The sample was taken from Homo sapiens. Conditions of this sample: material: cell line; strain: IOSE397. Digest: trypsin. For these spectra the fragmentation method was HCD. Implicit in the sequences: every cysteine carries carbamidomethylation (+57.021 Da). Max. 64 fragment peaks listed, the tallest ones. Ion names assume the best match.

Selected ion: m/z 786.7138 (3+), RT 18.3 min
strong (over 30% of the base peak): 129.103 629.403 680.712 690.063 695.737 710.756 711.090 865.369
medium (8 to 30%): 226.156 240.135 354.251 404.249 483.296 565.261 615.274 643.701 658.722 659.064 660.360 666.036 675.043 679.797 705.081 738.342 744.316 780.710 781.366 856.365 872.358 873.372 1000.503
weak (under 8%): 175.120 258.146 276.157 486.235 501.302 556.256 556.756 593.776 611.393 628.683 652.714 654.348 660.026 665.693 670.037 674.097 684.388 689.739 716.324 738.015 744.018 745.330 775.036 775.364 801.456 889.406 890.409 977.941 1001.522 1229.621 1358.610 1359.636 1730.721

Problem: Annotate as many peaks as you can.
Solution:
y1-H2O: 129.103
y2-H2O: 258.146
y2: 276.157
internal PKK: 354.251
y3: 404.249
internal PKKE: 483.296
b4: 486.235
b9-H2O++: 556.256
b9-NH3++: 556.756
b9++: 565.261
b10++: 593.776
y5-H2O: 611.393
b5: 615.274
y5: 629.403
b12++: 679.797
a6: 716.324
b6: 744.316
p-H2O+++: 780.710
y7: 801.456
b17-H2O++: 856.365
b17++: 865.369
b7: 872.358
b19++: 977.941
y13: 1229.621

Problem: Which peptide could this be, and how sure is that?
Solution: AREEEEQKEGGDGAAGDPKKEK
Confidence in the match: high, 99%